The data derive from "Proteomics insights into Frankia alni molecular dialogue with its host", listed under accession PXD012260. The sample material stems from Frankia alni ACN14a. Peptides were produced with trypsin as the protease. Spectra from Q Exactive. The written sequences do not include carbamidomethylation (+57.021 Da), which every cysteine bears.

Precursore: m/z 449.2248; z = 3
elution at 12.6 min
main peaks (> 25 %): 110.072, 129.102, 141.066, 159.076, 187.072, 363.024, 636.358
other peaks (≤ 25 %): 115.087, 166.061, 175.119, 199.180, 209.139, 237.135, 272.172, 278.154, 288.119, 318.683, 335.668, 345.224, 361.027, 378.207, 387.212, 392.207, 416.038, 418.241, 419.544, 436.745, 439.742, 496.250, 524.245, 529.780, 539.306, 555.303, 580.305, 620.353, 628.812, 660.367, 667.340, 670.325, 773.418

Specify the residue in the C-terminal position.
Arginine, written R.

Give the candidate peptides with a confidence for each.
1. ADTGEVHPGHGLR | 0.99

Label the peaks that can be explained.
immonium H: 110.072
a2: 159.076
y1: 175.119
b2: 187.072
int VH-CO: 209.139
int VH: 237.135
b3: 288.119
y6^2: 318.683
y3: 345.224
y7^2: 387.212
y8^2: 436.745
y10^2: 529.780
y5: 539.306
y11^2: 580.305
y12-H2O^2: 628.812
y6: 636.358
y7: 773.418